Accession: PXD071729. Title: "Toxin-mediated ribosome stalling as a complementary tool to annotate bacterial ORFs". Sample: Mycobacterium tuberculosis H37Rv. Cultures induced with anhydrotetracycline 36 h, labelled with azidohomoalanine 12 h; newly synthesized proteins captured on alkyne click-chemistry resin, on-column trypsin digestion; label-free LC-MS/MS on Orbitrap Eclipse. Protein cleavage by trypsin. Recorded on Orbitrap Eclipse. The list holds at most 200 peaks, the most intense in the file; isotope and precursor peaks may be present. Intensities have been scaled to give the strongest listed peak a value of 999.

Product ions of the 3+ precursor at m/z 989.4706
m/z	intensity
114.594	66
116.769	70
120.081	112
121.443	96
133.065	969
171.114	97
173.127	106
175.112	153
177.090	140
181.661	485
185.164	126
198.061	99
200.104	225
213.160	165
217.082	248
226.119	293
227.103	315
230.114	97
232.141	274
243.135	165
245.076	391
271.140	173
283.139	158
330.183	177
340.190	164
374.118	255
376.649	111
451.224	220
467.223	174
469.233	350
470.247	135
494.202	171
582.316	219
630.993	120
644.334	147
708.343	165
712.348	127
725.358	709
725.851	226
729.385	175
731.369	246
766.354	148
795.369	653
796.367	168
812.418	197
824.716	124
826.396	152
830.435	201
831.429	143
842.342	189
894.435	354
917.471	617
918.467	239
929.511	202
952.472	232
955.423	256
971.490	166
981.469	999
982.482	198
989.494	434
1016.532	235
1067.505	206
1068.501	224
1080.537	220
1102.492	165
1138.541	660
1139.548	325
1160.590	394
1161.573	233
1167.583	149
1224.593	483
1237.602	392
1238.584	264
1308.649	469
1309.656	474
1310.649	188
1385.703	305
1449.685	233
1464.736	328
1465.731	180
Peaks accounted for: 232.141: y2 +GR, 494.202: y4 +M(ox)D, 708.343: y6 +TL, 795.369: y7 +S, 894.435: y8 +V, 981.469: y9 +S, 1080.537: y10 +V, 1167.583: y11 +S, 1224.593: y12 +G, 1449.685: y14 +PQ, 725.358: y14^2, 245.076: b2 +DE, 374.118: b3 +E, 842.342: b7, 955.423: b8 +L, 1102.492: b9 +F, 644.334: y6-CH4SO, 731.369: y7-CH4SO, 830.435: y8-CH4SO, 917.471: y9-CH4SO, 1016.532: y10-CH4SO, 1160.590: y12-CH4SO, 1385.703: y14-CH4SO, 217.082: a2, 283.139: internal PQG, 340.190: internal PEL, 469.233: internal EPEL, 582.316: internal PELEL, 729.385: internal PELELF, 120.081: immonium F, 796.367: y7 iso1, 918.467: y9-CH4SO iso1
Peptide matches:
1. DEEPELELFTVTNPQGSVSVSTLM(ox)DGR 99%
Modifications: oxidation on M24
Elemental formula: C125H200N32O49S
Theoretical neutral mass: 2965.3863 Da
Error: +1.2 ppm
Explained intensity: 47%
Bond coverage: 15 of 26
From protein: ESX-1 secretion-associated protein EspH (espH, O69732)
Protein positions: 58-84
Species: Mycobacterium tuberculosis
Observed mass: 2965.390 Da
Order taken from the database: D1-E2, P4-E7, T10-N13, P14-Q15, T22-L23, M24-D25, G26-R27
Apparently also in the isolation window: AQAELGVAVADSVLADYER, charge 2, m/z 989.00; its peaks: 200.104: b2, 271.140: b3, 467.223: y3, 952.472: y8, 1067.505: y9, 1138.541: y10, 1237.602: y11, 1308.649: y12, 1464.736: y14